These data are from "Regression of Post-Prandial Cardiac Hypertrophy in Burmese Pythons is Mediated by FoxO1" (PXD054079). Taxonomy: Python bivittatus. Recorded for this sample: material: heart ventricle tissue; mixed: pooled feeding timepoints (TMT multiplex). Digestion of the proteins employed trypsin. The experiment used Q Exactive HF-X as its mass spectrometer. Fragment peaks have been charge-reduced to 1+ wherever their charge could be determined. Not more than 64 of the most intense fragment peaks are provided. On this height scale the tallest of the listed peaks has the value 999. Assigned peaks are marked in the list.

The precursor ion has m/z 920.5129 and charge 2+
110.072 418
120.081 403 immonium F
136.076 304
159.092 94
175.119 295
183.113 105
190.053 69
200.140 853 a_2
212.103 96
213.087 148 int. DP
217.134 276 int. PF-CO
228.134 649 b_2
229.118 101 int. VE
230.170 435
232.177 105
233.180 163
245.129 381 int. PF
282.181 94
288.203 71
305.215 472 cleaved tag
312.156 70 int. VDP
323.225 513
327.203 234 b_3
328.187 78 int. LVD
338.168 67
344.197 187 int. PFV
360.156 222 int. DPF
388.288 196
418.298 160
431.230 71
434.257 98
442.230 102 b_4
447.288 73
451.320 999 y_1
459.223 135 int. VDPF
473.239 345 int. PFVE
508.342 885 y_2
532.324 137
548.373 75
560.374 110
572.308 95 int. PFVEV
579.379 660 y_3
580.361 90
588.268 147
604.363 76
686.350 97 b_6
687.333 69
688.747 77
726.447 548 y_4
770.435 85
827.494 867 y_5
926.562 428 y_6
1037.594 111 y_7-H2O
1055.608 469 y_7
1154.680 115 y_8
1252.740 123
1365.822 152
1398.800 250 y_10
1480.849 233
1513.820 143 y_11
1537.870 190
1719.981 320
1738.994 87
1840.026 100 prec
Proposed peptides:
- NLVDPFVEVTFAGK[+304.2071] 99%
Mods: a TMTpro tag on K14 | Chemical formula: C80[13C]7H135N17[15N]2O24 | Theoretical neutral mass: 1839.0103 Da | Mass error: +0.5 ppm | Matched intensity: 66% | Cleavages seen: 11 of 13 | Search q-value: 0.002 | Protein's organism: Python bivittatus | Neutral mass: 1839.011 Da